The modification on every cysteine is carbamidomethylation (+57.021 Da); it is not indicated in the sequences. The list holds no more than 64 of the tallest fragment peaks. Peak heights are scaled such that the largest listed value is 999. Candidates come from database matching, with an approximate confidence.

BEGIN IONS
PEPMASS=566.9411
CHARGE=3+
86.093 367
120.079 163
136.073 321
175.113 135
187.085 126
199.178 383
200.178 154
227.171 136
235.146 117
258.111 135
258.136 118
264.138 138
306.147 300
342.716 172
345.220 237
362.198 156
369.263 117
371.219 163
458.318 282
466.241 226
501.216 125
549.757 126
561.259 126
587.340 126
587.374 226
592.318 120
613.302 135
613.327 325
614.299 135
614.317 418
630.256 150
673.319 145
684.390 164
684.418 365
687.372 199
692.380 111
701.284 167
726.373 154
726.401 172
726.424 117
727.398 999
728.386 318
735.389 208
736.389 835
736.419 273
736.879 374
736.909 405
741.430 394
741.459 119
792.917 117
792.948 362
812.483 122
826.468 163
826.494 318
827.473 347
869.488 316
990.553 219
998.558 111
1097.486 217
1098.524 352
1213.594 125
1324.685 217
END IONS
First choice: AWDQEAEGAGPELGLR
Certainty: fairly high
Also possible: none
Error: +0.3 ppm; Share of listed intensity explained: 18%; Cleavages seen: 10 of 15; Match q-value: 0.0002; Protein's organism: Homo sapiens; Precursor neutral mass: 1697.801 Da; Order taken from the database: A1-Q4, G14-R16
Ion assignments:
mz,ion
345.22,y3
371.22,y7 2+
458.32,y4
501.22,b4
561.26,precursor-NH3 3+
587.34,y5
630.26,b5
684.42,y6
701.28,b6
741.43,y7
812.48,y8
869.49,y9

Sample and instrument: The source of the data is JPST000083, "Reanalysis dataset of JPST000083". The sample was obtained from Homo sapiens. Enzyme: trypsin. The instrument was TripleTOF 5600.